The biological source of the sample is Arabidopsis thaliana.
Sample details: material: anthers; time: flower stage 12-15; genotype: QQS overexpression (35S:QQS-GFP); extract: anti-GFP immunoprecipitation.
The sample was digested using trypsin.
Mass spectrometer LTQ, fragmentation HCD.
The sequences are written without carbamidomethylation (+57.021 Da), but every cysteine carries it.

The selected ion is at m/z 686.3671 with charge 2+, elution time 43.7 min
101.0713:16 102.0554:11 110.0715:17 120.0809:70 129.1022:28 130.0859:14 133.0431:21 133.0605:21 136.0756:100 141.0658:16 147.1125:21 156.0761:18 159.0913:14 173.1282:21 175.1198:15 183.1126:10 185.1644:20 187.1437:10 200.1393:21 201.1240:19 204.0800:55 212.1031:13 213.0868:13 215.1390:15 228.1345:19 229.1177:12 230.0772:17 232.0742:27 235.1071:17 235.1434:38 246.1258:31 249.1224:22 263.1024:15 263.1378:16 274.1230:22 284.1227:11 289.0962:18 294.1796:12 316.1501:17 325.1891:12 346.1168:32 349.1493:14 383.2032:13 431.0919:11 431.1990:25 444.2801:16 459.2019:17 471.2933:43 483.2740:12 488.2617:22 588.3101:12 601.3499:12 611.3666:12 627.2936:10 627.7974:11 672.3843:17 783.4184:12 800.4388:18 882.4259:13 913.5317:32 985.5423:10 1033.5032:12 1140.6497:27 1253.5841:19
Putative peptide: CAGGIIQAIGHFK
Chance of being right: 99%
PTMs: only the fixed ones
Calculated mass: 1370.7129 Da
Explained intensity: 39%
Bond coverage: 10 of 12
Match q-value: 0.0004
Order not fixed by the main ion series: C1-A2, G10-H11
Peaks accounted for: immonium Q 101.0713, immonium H 110.0715, immonium F 120.0809, y1-H2O 129.1022, y1-NH3 130.0859, a1 133.0431, y1 147.1125, a2 204.0800, int. GGI 228.1345, b2 232.0742, b3 289.0962, y2 294.1796, b4 346.1168, b5 459.2019, y4 488.2617, y5 601.3499, y6 672.3843, y7-NH3 783.4184, y7 800.4388, y8 913.5317, y11 1140.6497